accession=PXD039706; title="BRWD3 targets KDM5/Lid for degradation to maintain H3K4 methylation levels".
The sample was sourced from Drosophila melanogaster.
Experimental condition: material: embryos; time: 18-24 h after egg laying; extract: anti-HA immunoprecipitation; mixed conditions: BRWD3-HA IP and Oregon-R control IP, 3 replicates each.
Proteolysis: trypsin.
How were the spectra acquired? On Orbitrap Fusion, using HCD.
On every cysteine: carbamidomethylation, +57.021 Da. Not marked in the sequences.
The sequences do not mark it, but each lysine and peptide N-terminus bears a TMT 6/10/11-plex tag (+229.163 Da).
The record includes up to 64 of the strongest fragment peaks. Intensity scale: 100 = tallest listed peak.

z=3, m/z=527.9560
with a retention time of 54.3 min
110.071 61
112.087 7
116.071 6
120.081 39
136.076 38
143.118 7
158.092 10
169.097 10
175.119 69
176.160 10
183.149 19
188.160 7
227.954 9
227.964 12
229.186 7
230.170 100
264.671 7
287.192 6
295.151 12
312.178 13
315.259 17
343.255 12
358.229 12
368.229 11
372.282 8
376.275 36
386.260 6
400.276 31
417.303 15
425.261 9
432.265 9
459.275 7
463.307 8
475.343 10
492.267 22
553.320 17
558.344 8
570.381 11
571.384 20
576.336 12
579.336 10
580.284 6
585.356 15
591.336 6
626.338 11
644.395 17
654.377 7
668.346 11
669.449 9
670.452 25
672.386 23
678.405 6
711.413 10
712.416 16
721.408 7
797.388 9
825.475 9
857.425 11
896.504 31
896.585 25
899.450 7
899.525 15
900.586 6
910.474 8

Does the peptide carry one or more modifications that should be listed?
Modifications to report: none.

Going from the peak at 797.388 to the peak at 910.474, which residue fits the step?
The gap is 113.086, which matches leucine or isoleucine (L/I), residue mass 113.084.

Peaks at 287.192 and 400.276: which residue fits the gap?
The gap is 113.084, which matches leucine or isoleucine (L/I), residue mass 113.084.

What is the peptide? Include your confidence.
GLQGSLEDQLHR
Match confidence: 99%

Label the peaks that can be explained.
230.170 tag ion, 175.119 y1, 110.071 H immonium, 400.276 b2, 896.504 b7-H2O, 672.386 b5, 553.320 y4, 644.395 a5, 585.356 b4, 312.178 y2, 295.151 y2-NH3, 668.346 y5, 158.092 y1-NH3, 797.388 y6, 425.261 y3, 372.282 a2, 910.474 y7, 654.377 b5-H2O, 112.087 R-NH3 immonium, 287.192 b1

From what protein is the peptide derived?
Alpha-actinin, sarcomeric (Actn, P18091), residues 691 to 702.